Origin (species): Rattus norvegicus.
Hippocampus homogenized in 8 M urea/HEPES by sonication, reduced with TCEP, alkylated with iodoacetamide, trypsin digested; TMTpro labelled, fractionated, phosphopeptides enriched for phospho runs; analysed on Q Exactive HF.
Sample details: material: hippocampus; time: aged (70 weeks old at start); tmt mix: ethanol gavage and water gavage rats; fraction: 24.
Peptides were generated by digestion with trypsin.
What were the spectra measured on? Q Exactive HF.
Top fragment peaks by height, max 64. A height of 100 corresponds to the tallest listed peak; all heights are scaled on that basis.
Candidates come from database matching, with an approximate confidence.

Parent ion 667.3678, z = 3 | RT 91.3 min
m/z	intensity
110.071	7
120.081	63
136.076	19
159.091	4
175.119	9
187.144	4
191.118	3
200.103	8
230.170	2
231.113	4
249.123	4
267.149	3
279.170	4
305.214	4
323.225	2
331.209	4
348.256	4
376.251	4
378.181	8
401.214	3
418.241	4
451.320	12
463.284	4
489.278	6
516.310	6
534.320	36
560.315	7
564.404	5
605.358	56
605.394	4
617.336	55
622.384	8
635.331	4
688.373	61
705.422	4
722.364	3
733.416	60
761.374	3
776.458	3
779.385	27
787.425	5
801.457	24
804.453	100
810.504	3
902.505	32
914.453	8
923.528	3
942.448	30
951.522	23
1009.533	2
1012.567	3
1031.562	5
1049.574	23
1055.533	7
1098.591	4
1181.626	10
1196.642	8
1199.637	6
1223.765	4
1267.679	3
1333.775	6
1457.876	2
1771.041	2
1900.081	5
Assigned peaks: 175.119 y1 +R, 331.209 y3 +GV, 418.241 y4 +S, 489.278 y5 +A, 560.315 y6 +A, 617.336 y7 +G, 688.373 y8 +A, 801.457 y9 +I, 902.505 y10 +T, 1049.574 y11 +F, 1196.642 y12 +F, 1267.679 y13 +A, 376.251 b1 +[TMTpro]-A, 463.284 b2 +S, 534.320 b3 +A, 605.358 b4 +A, 733.416 b5 +Q, 804.453 b6 +A, 951.522 b7 +F, 1098.591 b8 +F, 1199.637 b9 +T, 401.214 y4-NH3, 1031.562 y11-H2O, 516.310 b3-H2O, 787.425 b6-NH3, 1181.626 b9-H2O, 348.256 a1, 705.422 a5, 776.458 a6, 923.528 a7, 200.103 AQ internal, 231.113 FT-H2O internal, 249.123 FT internal, 120.081 F immonium, 305.214 cleaved tag
Ranking:
* [TMTpro]-ASAAQAFFTIAGAASGVR	99%
Modifications: a TMTpro tag on the N-terminus | Elemental formula: C83[13C]7H143N23[15N]2O26 | Theoretical neutral mass: 1999.0812 Da | Intensity explained: 77% | Bonds covered: 16 of 17 | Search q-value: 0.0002 | Protein match: Ectonucleoside triphosphate diphosphohydrolase 6 (Entpd6, Q9ER31) | Protein positions: 37-54 | Neutral mass: 1999.082 Da